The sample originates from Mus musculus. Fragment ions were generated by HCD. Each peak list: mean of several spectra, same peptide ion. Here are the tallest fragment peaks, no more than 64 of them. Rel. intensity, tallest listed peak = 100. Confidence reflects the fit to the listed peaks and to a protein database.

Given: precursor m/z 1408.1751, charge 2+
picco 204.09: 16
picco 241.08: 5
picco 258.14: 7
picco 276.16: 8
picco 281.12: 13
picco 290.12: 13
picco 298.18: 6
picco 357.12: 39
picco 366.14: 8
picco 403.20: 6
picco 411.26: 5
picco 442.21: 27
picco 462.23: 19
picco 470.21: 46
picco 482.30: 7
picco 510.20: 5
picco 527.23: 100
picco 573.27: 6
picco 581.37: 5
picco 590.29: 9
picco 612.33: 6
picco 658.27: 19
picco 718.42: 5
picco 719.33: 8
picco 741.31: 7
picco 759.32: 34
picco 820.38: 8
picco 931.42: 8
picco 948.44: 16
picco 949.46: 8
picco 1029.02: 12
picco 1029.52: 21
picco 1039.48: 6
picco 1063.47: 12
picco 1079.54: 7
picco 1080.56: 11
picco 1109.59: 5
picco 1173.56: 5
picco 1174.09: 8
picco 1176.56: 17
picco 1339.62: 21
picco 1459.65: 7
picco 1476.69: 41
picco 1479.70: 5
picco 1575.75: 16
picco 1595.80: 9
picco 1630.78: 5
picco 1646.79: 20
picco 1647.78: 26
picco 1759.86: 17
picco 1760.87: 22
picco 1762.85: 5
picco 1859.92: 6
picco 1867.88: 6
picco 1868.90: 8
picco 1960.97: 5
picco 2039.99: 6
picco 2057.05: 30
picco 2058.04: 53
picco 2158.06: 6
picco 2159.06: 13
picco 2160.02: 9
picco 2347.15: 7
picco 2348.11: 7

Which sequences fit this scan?
Q[Gln->pyro-Glu]NMIGMTPTVIAVHYLDQTEQWEK 99%

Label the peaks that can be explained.
276.16  y2
462.23  y3
590.29  y4
719.33  y5
820.38  y6
948.44  y7
1063.47  y8
1176.56  y9
1339.62  y10
1575.75  y12
1646.79  y13
1759.86  y14
1029.02  y17++
2158.06  y18
1079.54  y18++
357.12  b3
470.21  b4
527.23  b5
658.27  b6
759.32  b7
258.14  y2-H2O
573.27  y4-NH3
931.42  y7-NH3
2039.99  y17-NH3
510.20  b5-NH3
741.31  b7-H2O
442.21  a4
290.12  int(GMT)
298.18  int(PTV)
403.20  int(IGMT)
411.26  int(PTVI)
482.30  int(PTVIA)
581.37  int(PTVIAV)
949.46  y7 13C
1029.52  y17++ 13C
1647.78  y13 13C
1760.87  y14 13C
2159.06  y18 13C

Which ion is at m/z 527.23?
At m/z 527.23 the ion is b5, which denotes the first 5 residues (QNMIG), charge 1+.

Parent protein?
Complement C3 (C3, P01027), residues 1013 to 1036.